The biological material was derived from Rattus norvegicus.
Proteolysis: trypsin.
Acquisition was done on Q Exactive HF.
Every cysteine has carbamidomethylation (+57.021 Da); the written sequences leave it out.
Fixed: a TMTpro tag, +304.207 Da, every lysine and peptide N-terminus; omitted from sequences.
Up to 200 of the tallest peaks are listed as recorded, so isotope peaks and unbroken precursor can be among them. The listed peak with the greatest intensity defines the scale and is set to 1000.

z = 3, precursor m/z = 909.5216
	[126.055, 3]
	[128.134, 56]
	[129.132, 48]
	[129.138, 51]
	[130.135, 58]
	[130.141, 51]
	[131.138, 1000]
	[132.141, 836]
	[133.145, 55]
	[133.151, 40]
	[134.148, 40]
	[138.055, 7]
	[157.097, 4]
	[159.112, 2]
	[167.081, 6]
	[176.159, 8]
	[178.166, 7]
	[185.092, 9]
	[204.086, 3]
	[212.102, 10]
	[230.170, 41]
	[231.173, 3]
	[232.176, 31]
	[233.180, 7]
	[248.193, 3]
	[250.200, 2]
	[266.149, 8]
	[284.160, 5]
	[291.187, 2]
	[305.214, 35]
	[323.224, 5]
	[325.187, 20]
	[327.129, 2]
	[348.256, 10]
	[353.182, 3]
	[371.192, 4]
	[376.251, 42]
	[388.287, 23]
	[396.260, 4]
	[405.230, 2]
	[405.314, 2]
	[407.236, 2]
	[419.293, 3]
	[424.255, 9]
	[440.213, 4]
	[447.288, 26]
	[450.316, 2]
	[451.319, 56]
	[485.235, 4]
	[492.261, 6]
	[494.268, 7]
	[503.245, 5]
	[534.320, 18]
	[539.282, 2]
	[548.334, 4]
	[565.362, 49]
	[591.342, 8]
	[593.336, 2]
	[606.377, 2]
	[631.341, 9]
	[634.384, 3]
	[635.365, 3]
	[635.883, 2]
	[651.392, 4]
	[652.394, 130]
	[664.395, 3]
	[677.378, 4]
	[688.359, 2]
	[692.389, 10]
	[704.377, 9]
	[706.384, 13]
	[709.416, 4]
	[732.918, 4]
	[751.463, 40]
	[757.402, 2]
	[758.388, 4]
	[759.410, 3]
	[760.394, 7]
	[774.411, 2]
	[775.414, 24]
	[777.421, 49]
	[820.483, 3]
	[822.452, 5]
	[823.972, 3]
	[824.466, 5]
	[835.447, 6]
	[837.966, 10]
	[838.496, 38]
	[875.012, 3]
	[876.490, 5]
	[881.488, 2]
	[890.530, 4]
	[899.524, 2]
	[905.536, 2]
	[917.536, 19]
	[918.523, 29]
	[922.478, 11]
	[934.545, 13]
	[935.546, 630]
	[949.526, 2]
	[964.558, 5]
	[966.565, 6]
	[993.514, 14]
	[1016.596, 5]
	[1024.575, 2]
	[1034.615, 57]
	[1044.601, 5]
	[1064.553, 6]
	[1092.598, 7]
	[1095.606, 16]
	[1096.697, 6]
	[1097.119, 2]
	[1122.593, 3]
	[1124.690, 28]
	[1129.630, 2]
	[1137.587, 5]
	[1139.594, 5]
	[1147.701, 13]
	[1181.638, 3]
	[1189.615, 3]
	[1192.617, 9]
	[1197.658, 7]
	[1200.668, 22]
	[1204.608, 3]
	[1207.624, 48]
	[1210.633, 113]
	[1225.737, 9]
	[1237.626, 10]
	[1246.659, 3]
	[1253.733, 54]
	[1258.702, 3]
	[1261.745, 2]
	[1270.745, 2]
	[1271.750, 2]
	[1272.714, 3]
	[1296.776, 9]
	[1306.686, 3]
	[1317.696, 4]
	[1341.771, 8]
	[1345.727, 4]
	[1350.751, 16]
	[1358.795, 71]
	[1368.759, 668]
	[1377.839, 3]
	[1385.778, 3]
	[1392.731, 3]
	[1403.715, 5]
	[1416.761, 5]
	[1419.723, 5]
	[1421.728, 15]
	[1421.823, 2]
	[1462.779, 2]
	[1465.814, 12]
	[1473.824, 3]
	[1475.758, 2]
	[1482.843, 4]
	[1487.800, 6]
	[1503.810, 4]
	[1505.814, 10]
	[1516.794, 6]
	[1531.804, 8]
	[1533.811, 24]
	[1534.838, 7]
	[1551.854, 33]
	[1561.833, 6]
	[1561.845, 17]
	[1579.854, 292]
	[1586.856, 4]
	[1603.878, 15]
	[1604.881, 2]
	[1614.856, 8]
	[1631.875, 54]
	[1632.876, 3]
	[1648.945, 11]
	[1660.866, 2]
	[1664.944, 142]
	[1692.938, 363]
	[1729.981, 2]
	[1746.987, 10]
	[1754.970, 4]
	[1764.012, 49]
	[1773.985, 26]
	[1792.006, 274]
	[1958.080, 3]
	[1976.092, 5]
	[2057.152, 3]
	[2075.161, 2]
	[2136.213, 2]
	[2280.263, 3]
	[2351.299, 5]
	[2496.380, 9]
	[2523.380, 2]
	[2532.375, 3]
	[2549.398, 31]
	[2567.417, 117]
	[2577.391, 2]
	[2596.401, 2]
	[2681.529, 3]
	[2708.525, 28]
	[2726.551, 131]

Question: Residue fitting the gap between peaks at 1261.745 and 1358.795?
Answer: Subtraction gives 97.050, which matches the residue mass of proline (P) (97.053).

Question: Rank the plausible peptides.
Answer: AASGTKEDPNLVPSVSNK (very strong, 99%)

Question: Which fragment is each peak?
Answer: [(128.134, "reporter"), (129.132, "reporter"), (129.138, "reporter"), (130.135, "reporter"), (130.141, "reporter"), (131.138, "reporter"), (132.141, "reporter"), (133.145, "reporter"), (133.151, "reporter"), (134.148, "reporter"), (157.097, "int. PS-CO"), (167.081, "int. PS-H2O"), (185.092, "int. PS"), (212.102, "int. PN"), (266.149, "int. VPS-H2O"), (284.160, "int. VPS"), (305.214, "tag ion"), (325.187, "int. PNL"), (327.129, "int. DPN"), (348.256, "a1"), (371.192, "int. PSVS"), (376.251, "b1"), (419.293, "a2"), (424.255, "int. PNLV"), (440.213, "int. DPNL"), (447.288, "b2"), (451.319, "y1"), (485.235, "int. PSVSN"), (534.320, "b3"), (548.334, "y2-NH3"), (565.362, "y2"), (591.342, "b4"), (634.384, "y3-H2O"), (635.365, "y3-NH3"), (652.394, "y3"), (664.395, "a5"), (677.378, "int. KED"), (692.389, "b5"), (751.463, "y4"), (820.483, "y5-H2O"), (837.966, "b11-H2O++"), (838.496, "y5"), (917.536, "y6-H2O"), (918.523, "y6-NH3"), (935.546, "y6"), (1016.596, "y7-H2O"), (1034.615, "y7"), (1096.697, "a6"), (1097.119, "y15++"), (1124.690, "b6"), (1147.701, "y8"), (1225.737, "a7"), (1253.733, "b7"), (1261.745, "y9"), (1341.771, "y10-NH3"), (1350.751, "b8-H2O"), (1358.795, "y10"), (1368.759, "b8"), (1465.814, "b9"), (1473.824, "y11"), (1551.854, "a10"), (1561.845, "b10-H2O"), (1579.854, "b10"), (1664.944, "a11"), (1692.938, "b11"), (1764.012, "a12"), (1773.985, "b12-H2O"), (1792.006, "b12"), (1958.080, "b14-H2O"), (1976.092, "b14"), (2057.152, "b15-H2O"), (2075.161, "b15"), (2136.213, "y14"), (2280.263, "y16"), (2351.299, "y17"), (2726.551, "p")]

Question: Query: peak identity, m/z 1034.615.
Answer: m/z 1034.615 corresponds to y7, i.e. the last 7 residues (VPSVSNK), charge 1+.